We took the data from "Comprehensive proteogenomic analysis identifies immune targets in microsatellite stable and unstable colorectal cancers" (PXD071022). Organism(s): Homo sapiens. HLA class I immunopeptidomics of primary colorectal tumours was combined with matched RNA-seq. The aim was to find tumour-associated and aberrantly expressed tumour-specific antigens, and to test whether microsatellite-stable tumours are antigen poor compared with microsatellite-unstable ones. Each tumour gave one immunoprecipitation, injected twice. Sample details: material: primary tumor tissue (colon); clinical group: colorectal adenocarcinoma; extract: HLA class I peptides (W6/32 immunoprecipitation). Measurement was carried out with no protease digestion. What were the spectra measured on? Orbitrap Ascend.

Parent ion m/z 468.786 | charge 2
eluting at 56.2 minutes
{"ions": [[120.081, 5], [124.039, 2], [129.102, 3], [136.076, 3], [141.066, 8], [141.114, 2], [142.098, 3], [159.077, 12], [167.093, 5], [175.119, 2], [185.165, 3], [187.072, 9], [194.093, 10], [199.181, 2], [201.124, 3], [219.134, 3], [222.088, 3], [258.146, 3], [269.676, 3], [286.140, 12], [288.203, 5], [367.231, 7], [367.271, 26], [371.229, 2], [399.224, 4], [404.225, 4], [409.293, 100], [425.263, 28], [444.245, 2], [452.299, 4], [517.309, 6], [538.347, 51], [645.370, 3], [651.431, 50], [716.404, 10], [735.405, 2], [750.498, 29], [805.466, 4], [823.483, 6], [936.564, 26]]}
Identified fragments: 288.203 y2 +RL, 425.263 y3 +H, 538.347 y4 +L, 269.676 y4 2+, 651.431 y5 +L, 750.498 y6 +V, 187.072 b2 +GE, 286.140 b3 +V, 399.224 b4 +L, 805.466 b7 +LHR, 159.077 a2, 258.146 a3, 371.229 a4, 936.564 precursor
Possible sequences:
#1 GEVLLHRL [0.99]
Share of listed intensity explained: 51% | Species: Homo sapiens | Measured neutral mass: 935.557 Da | Residues whose order the peaks leave open: G1-E2